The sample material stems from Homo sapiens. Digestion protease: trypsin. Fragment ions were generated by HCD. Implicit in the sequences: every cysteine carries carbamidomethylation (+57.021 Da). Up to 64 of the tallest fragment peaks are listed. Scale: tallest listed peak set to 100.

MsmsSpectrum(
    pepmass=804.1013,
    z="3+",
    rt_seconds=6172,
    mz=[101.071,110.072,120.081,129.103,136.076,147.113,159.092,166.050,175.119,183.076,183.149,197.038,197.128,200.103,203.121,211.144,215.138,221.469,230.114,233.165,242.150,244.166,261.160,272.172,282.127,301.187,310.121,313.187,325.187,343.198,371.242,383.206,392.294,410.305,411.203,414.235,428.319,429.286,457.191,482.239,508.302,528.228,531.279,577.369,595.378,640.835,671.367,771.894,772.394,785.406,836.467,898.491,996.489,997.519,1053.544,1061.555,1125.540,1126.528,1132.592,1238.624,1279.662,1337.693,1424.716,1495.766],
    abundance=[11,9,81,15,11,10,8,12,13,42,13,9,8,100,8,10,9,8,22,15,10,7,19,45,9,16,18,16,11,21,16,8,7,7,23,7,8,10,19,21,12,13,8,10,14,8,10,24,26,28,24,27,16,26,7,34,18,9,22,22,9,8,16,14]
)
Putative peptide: AQLTQLFLASVLECPFYKGPK (0.99)
PTMs: only the fixed ones | Theoretical neutral mass: 2409.2766 Da | Bonds covered: 14 of 20 | Residues the ladder does not order: A1-Q2, Q5-L8, P15-Y17
Peak annotations: 147.113: y1; 244.166: y2; 301.187: y3; 429.286: y4; 836.467: y7; 996.489: y8; 1125.540: y9; 1238.624: y10; 1337.693: y11; 1424.716: y12; 1495.766: y13; 200.103: b2; 313.187: b3; 414.235: b4; 1132.592: b20++; 129.103: y1-H2O; 183.076: b2-NH3; 197.128: internal-LT-H2O; 215.138: internal-LT; 230.114: internal-TQ; 233.165: internal-LF-CO; 242.150: internal-QL; 261.160: internal-LF; 325.187: internal-QLT-H2O; 343.198: internal-QLT; 101.071: imm Q; 120.081: imm F; 136.076: imm Y